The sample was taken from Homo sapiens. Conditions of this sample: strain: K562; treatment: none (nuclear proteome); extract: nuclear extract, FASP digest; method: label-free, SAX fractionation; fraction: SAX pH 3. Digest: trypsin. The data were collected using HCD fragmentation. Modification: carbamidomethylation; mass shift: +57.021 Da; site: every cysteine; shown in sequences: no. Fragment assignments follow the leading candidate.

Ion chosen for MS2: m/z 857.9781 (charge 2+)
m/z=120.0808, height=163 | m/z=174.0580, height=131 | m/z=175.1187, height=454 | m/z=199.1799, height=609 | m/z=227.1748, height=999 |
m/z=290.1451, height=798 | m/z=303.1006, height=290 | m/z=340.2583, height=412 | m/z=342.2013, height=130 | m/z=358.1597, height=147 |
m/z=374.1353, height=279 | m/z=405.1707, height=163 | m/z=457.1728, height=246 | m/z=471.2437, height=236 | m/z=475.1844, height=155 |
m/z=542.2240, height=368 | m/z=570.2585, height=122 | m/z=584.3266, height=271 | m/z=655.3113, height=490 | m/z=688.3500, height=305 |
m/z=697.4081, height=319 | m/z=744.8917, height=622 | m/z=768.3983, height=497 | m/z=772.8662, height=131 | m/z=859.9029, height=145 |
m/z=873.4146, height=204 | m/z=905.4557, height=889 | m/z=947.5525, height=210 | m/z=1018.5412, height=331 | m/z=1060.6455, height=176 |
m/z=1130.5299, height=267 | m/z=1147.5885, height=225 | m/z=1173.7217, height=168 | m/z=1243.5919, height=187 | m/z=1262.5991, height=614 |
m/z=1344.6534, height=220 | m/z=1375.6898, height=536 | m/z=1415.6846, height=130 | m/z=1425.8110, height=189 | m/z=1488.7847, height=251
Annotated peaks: 175.12: y1; 290.15: y2; 405.17: y3; 655.31: y5; 768.40: y6; 905.46: y7; 1018.54: y8; 1147.59: y9; 1262.60: y10; 1375.69: y11; 688.35: y11 2+; 1488.78: y12; 744.89: y12 2+; 227.17: b2; 340.26: b3; 697.41: b6; 947.55: b8; 1060.65: b9; 1173.72: b10; 1425.81: b12; 199.18: a2; 342.20: int ILD; 358.16: int LDE; 471.24: int ILDE
Proposed peptides: {"LIILDEIHLLHDDR": "near certain"}
Molecular formula: C77H127N21O23
Mass error: +0.2 ppm
Matched intensity: 75%
Source protein: U5 small nuclear ribonucleoprotein 200 kDa helicase (SNRNP200, O75643)
Protein positions: 611-624